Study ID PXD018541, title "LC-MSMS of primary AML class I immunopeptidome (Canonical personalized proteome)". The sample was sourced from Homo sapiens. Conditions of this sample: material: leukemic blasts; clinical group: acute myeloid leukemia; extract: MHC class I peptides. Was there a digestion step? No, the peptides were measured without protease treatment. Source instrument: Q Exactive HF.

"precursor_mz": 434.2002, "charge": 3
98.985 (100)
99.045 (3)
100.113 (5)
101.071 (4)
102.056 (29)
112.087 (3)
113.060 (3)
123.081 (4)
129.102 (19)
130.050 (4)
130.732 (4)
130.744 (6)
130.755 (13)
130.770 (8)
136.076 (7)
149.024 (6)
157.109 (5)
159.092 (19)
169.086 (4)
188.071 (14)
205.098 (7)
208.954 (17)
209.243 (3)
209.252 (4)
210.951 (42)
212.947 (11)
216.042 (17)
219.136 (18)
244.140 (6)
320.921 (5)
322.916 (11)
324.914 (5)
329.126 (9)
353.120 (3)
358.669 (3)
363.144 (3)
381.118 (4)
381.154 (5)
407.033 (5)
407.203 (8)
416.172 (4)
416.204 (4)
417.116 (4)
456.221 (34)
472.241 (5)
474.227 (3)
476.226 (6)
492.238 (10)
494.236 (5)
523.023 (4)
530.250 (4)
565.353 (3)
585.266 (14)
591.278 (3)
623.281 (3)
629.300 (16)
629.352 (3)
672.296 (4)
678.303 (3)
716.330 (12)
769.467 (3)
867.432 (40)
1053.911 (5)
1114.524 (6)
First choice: RSPDESHRMW
Conf.: almost certain
Mods: none
Molecular formula: C54H81N19O17S
Calculated mass: 1299.5779 Da
Mass error: +0.7 ppm
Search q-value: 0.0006
Source protein: Periodic tryptophan protein 1 homolog (PWP1, Q13610)
Position in protein: 330-339
Fragment annotation:
- 205.098: y1
- 492.238: y3
- 629.300: y4
- 716.330: y5
- 358.669: y5++
- 244.140: b2
- 456.221: b4
- 585.266: b5
- 672.296: b6
- 474.227: b8-H2O++
- 102.056: immonium E
- 112.087: immonium R-NH3
- 159.092: immonium W